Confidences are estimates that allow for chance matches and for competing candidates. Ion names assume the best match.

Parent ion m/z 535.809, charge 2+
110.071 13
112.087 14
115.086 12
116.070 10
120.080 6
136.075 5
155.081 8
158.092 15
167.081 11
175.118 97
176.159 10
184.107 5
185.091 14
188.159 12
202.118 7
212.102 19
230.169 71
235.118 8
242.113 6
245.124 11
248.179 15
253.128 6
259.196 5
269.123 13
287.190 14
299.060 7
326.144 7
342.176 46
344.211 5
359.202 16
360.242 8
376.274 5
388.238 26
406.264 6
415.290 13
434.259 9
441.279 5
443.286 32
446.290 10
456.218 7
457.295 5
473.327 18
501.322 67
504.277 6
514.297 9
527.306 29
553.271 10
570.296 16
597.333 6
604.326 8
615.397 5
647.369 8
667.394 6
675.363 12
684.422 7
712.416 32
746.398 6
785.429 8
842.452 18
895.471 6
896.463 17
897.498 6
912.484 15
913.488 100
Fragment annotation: 175.118 [y1], 230.169 [intact tag], 501.322 [b3], 342.176 [y3-NH3], 712.416 [b5], 388.238 [b2], 212.102 [int PN], 473.327 [a3], 359.202 [y3], 570.296 [y5], 158.092 [y1-NH3], 112.087 [imm R-NH3], 287.190 [b1], 185.091 [int PS], 167.081 [int PS-H2O], 245.124 [y2-NH3], 553.271 [y5-NH3], 360.242 [a2], 684.422 [a5], 456.218 [y4-NH3], 184.107 [int PN-CO], 259.196 [a1]
Sequence: [TMT6plex]-GTLPNPSR
P(correct): 95%
PTMs: a TMT 6/10/11-plex tag on the N-terminus
Molecular formula: C43[13C]4H80N13[15N]O14
Protein: Uncharacterized protein (NEMVEDRAFT_v1g207295, A7S5X4)
Precursor neutral mass: 1069.603 Da

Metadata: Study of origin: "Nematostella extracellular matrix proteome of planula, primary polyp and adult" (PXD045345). Sample: Nematostella vectensis. enzyme=trypsin. Spectra from Q Exactive.